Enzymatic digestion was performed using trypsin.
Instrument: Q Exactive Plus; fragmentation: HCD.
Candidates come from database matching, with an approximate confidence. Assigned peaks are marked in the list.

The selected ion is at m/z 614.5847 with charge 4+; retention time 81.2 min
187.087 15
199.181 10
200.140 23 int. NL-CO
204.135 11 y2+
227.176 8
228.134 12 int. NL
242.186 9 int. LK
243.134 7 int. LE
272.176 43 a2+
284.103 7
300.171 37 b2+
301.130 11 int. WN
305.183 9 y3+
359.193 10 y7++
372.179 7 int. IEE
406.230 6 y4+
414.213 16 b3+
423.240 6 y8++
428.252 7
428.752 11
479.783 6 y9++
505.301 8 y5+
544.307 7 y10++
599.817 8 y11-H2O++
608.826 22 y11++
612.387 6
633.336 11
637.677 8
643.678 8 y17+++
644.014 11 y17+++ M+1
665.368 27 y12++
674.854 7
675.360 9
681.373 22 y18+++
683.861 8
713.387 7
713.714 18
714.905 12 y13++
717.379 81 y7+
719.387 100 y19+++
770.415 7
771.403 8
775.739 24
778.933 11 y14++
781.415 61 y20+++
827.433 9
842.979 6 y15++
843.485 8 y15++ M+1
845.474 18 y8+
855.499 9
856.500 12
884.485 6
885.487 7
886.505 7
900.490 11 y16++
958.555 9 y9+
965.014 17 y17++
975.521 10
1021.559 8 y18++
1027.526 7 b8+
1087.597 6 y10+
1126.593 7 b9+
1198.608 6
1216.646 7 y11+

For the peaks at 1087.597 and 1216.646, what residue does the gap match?
Gap 129.049: glutamate (E), residue mass 129.043.

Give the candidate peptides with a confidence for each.
- IWNLEDKQVIEELKPDVTTGK	99%